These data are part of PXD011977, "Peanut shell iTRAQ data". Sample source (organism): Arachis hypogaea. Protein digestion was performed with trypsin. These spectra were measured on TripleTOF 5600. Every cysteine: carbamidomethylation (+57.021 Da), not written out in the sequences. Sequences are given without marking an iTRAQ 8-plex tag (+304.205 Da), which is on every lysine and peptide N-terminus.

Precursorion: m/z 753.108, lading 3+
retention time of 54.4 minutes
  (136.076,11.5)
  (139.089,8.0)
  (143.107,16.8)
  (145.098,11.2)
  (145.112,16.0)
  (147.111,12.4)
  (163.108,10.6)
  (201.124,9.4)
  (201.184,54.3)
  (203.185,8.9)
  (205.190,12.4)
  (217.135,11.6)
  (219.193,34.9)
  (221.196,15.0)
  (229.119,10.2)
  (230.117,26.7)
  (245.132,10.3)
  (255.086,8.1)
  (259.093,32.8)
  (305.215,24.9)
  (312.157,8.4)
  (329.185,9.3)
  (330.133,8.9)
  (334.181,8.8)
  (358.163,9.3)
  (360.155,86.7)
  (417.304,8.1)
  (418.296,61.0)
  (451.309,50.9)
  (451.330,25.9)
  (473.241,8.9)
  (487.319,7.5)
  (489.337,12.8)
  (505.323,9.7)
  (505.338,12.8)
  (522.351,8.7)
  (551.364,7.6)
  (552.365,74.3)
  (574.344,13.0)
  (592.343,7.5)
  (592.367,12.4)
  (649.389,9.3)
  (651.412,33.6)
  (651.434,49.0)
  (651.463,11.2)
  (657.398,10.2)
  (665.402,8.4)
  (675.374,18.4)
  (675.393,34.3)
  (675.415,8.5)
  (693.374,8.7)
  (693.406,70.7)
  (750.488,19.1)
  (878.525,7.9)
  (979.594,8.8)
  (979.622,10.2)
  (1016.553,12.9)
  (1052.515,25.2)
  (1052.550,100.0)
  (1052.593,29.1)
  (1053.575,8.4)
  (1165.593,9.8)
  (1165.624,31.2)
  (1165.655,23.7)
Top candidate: LSSTPFDLITQVVTK [99%]
Modifications: only the fixed ones
Monoisotopic mass: 2256.3191 Da
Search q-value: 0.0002
Annotation: 552.37 = y2; 651.43 = y3; 750.49 = y4; 979.62 = y6; 418.30 = b1; 505.32 = b2; 592.37 = b3; 693.41 = b4; 1052.55 = b7; 1165.66 = b8; 487.32 = b2-H2O; 574.34 = b3-H2O; 675.39 = b4-H2O; 360.16 = internal PFD; 473.24 = internal PFDL; 305.22 = whole tag